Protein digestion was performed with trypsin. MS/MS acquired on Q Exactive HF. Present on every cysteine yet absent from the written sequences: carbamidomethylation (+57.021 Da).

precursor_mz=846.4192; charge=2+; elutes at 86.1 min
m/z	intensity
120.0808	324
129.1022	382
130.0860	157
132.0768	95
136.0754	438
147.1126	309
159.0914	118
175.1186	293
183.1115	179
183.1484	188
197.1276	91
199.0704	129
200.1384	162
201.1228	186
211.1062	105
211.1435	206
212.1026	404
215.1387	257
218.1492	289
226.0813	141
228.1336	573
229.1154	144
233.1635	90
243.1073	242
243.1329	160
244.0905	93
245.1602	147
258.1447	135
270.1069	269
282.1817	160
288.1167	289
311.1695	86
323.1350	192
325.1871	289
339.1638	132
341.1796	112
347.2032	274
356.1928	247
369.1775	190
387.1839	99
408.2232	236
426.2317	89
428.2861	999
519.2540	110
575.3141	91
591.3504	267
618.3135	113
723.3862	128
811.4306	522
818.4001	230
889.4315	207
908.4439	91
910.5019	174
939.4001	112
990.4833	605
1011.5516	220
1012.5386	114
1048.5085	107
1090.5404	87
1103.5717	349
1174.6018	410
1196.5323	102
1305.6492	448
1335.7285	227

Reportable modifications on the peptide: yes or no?
No, none.

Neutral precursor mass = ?
1690.824 Da, found by subtracting 1.00728 from the m/z and multiplying the difference by 2.

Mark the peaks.
175.1186 = y1, 347.2032 = y3, 575.3141 = y5, 818.4001 = y7, 889.4315 = y8, 990.4833 = y9, 1103.5717 = y10, 1174.6018 = y11, 1305.6492 = y12, 288.1167 = b3, 387.1839 = b4, 199.0704 = b2-H2O, 270.1069 = b3-H2O, 369.1775 = b4-H2O, 258.1447 = int(SAV)

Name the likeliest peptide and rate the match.
ESAVMAITANELDTAR
Estimated confidence: 0.99